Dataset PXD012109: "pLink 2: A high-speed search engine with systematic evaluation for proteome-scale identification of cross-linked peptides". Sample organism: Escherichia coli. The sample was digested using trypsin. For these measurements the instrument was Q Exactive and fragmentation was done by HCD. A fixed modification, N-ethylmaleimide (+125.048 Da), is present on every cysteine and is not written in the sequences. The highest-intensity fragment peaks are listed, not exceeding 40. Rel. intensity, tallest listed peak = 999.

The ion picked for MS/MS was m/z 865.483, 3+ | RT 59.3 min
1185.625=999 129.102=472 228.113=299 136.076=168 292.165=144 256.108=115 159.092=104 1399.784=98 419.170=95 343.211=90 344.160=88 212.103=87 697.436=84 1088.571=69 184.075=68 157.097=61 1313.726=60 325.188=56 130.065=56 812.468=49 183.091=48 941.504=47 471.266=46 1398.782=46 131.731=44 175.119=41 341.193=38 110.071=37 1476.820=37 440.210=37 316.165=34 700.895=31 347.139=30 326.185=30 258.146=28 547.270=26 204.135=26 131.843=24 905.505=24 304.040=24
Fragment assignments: y11-NH3 (1185.625), a2 (129.102), PN internal (212.103), b2 (157.097), PNL internal (325.188), y13 (1398.782), y3 (341.193), imm(H) (110.071), PNLD internal (440.210), b3 (258.146), y2 (204.135), b18-H2O^2+ (905.505)
Proposed sequence: GVTPNLDTITALPVQGLHVDLVHGK
Match probability: 50%
Next best: -